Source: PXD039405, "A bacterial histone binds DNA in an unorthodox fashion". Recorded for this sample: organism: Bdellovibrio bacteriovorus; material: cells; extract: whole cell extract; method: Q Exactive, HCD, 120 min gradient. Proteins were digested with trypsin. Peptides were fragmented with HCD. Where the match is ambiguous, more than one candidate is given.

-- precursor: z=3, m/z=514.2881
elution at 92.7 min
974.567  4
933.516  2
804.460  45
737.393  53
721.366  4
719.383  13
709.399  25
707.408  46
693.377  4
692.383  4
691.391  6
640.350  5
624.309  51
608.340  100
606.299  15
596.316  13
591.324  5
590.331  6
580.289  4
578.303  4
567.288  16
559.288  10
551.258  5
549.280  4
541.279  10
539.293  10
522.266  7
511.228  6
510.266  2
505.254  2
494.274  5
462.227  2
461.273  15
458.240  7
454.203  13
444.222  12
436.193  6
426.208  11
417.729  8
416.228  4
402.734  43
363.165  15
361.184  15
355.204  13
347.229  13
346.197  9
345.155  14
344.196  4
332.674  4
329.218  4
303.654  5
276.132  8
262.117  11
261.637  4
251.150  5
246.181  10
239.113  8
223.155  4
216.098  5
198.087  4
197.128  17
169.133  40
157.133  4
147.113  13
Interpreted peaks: 608.340 is y5 | 737.393 is b8 | 624.309 is b7 | 707.408 is y6 | 804.460 is y7 | 402.734 is y7(2+) | 169.133 is int PV-28 | 709.399 is a8 | 197.128 is int PV | 567.288 is b6 | 461.273 is y4 | 363.165 is int FNT | 361.184 is int VFN | 606.299 is b7-18 | 345.155 is int FNT-18 | 719.383 is b8-18 | 454.203 is b5 | 596.316 is a7 | 147.113 is y1 | 347.229 is y3 | 426.208 is a5 | 262.117 is int FN | 246.181 is y2 | 559.288 is int PVFNT | 539.293 is a6 | 239.113 is int TH | 417.729 is b9(2+) | 458.240 is int PVFN | 436.193 is b5-18 | 590.331 is y5-18 | 303.654 is b7-18(2+) | 216.098 is b3 | 251.150 is int HI | 223.155 is int HI-28 | 329.218 is y3-18 | 549.280 is b6-18 | 344.196 is int PVF | 198.087 is b3-18 | 974.567 is y9 | 933.516 is b10
Assignment: GGTTHIGLPVFNTVK - 99%
Mods: none; Elemental formula: C70H113N19O20; Mass error: +1.0 ppm; Explained intensity: 84%; Backbone bonds with an ion: 11 of 14; From protein: Succinate--CoA ligase [ADP-forming] subunit alpha (sucD, A0A1Z3N3Y4); Residues: 44-58; Organism: Bdellovibrio bacteriovorus; Order not fixed by the main ion series: G1-T3, T4-H5